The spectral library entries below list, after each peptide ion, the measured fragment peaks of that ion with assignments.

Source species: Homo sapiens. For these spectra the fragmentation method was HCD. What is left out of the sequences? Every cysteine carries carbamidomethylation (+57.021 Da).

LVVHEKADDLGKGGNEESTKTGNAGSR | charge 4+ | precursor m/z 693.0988
110.071/18 imm H
129.102/77
175.119/11 y1
185.165/45 a2
186.124/15 int(GK)
213.160/47 b2
230.150/8 int(TK)
237.134/20 int(VH)
267.109/17 int(HE)
319.173/6 y3
366.177/12 int(VHE)
390.210/8 y4
395.712/20 y8(2+)
421.292/8 a4
446.235/7 y9(2+)
449.286/13 b4
489.752/14 y10(2+)
504.254/16 y5
531.591/12 y16(3+)
550.598/10 y17(3+)
554.274/10 y11(2+)
561.272/48 y6
578.328/16 b5
588.291/22 y18(3+)
588.633/9
615.293/10 y24(4+)
615.545/22 y24(4+) M+1
615.794/16 y24(4+) M+2
626.972/6 b18(3+)
635.807/13
640.059/15 y25(4+)
640.310/17 y25(4+) M+1
644.305/12 y7-H2O
653.364/6 b12(2+)
662.320/100 y7
688.846/9 parent-NH3(4+)
696.296/6
702.308/6
704.325/13 y14(2+)
724.330/8 y15-NH3(2+)
731.360/10 y22(3+)
732.836/52 y15(2+)
774.370/24 y23(3+)
790.415/26 y8
796.885/14 y16(2+)
808.381/8
816.887/8 y17-NH3(2+)
820.053/23 y24(3+)
825.394/33 y17(2+)
853.078/22 y25(3+)
881.937/7 y18(2+)
891.463/15 y9
892.481/11 b8
908.451/7
931.940/6
978.495/19 y10
997.466/7
1007.518/18 b9
1023.482/7 y21-H2O(2+)
1032.482/9 y21(2+)
1032.984/13 y21(2+) M+1
1097.029/9
1107.542/9 y11
1120.609/6 b10
Estimated confidence: confident